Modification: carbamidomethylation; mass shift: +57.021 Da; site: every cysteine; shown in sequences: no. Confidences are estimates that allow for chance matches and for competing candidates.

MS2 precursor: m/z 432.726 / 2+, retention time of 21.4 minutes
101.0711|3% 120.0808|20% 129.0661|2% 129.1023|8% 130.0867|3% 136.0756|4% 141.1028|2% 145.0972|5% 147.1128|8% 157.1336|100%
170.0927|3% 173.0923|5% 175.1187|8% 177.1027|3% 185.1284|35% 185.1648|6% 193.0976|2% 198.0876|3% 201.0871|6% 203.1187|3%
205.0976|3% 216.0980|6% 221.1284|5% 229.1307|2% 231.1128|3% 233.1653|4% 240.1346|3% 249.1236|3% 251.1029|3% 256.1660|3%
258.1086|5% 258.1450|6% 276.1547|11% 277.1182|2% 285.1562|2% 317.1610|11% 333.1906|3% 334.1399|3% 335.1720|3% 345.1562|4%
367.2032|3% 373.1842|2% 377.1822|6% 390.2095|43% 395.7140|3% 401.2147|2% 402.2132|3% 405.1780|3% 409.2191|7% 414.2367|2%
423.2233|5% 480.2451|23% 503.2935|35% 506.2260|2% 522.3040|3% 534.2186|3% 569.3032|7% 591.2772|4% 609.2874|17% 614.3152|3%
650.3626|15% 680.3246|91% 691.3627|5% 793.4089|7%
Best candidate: ALAEGFEK
Confidence: firm
Competing matches: none
Molecular formula: C39H61N9O13; Calculated mass: 863.4389 Da; Bond coverage: 7 of 7; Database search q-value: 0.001; Measured neutral mass: 863.437 Da; Order taken from the database: none
Fragment assignments: 157.1336 a2 | 680.3246 y6 | 185.1284 b2 | 480.2451 y4 | 120.0808 F immonium | 609.2874 y5 | 276.1547 y2 | 129.1023 y1-H2O | 147.1128 y1 | 793.4089 y7 | 258.1450 y2-H2O | 201.0871 int AE | 258.1086 int AEG | 173.0923 int AE-CO | 423.2233 y3 | 591.2772 y5-H2O | 256.1660 b3 | 130.0867 y1-NH3 | 405.1780 int AEGF | 205.0976 int GF | 334.1399 int EGF | 249.1236 int FE-CO | 177.1027 int GF-CO | 277.1182 int FE
Apparently also in the isolation window: GGTFLGSAR/2 at m/z 433.23, with 175.1187 y1 | 216.0980 b3 | 333.1906 y3 | 390.2095 y4 | 503.2935 y5 | 650.3626 y6

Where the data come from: Enzyme: trypsin. Fragmentation: HCD; instrument: Orbitrap Exploris 480.